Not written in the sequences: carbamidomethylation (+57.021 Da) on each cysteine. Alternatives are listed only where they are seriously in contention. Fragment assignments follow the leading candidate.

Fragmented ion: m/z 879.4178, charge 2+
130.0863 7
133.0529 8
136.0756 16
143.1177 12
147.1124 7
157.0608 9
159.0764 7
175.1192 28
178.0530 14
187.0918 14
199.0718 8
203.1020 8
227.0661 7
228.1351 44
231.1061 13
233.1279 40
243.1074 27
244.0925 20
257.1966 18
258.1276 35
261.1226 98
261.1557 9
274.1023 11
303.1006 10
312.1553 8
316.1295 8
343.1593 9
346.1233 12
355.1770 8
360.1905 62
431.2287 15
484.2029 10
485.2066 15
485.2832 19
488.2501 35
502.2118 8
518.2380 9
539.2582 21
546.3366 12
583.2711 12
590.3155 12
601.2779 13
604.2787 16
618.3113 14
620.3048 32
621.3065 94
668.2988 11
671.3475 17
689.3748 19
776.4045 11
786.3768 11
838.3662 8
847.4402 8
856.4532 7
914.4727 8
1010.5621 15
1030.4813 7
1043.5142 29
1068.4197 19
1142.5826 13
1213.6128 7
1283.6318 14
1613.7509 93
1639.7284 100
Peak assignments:
175.1192  y1
671.3475  y5
786.3768  y6
914.4727  y7
1043.5142  y8
1142.5826  y9
1213.6128  y10
228.1351  b3
343.1593  b4
143.1177  a2
136.0756  imm. Y
ID: GLGDSDAVEKDSFVYR (very likely, 90%)
Modified residues: none
Error: -3.3 ppm
Explained intensity: 15%
Backbone bonds with an ion: 9 of 15
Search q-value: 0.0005
Protein match: Coatomer subunit epsilon (LOC112293943, A9TB18)
Residues: 30-45
Neutral mass: 1756.821 Da
Residues the ladder does not order: G1-G3, S5-D6, S12-Y15

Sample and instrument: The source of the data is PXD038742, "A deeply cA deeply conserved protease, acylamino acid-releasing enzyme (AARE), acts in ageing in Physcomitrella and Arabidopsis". The study examines the role of acylamino acid-releasing enzymes (AARE), proteases acting on oxidized proteins, in plant ageing in the moss Physcomitrella and in Arabidopsis. Proteomics here covers immunoprecipitations of Citrine-tagged PpAARE isoforms from Physcomitrella protonema to identify the tagged protein and its interaction partners, including other AARE isoforms. Experimental condition: organism: Physcomitrella patens. The protease here was trypsin. Run on Q Exactive.